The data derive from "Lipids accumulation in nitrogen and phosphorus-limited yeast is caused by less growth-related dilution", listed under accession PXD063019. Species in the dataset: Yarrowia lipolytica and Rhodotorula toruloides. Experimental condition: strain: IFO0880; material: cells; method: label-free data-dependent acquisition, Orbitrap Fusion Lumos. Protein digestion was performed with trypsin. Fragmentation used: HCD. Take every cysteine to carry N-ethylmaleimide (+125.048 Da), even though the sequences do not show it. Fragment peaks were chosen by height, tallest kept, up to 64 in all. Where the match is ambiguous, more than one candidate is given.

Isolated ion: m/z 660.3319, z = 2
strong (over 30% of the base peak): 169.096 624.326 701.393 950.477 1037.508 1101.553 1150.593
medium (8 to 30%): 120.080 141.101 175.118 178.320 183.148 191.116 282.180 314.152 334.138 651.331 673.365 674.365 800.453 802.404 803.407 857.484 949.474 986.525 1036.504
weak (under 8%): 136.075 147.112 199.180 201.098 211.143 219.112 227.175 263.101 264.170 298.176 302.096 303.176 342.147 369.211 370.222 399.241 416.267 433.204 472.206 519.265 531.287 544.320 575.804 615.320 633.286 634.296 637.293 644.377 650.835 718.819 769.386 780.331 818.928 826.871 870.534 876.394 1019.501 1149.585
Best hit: AFDEGVGLNLER
Conf.: 99%
Chemical formula: C57H90N16O20
Monoisotopic mass: 1318.6517 Da
Mass error: -1.9 ppm
Bond coverage: 8 of 11
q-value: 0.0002
Measured neutral mass: 1318.649 Da
Cleavage: one end was not made by the enzyme
Peak identities: {"120.080": "immonium F", "175.118": "y(1)", "191.116": "a(2)", "219.112": "b(2)", "302.096": "internal DEG", "334.138": "b(3)", "531.287": "y(4)", "644.377": "y(5)", "651.331": "p-H2O++", "701.393": "y(6)", "800.453": "y(7)", "857.484": "y(8)", "986.525": "y(9)", "1101.553": "y(10)"}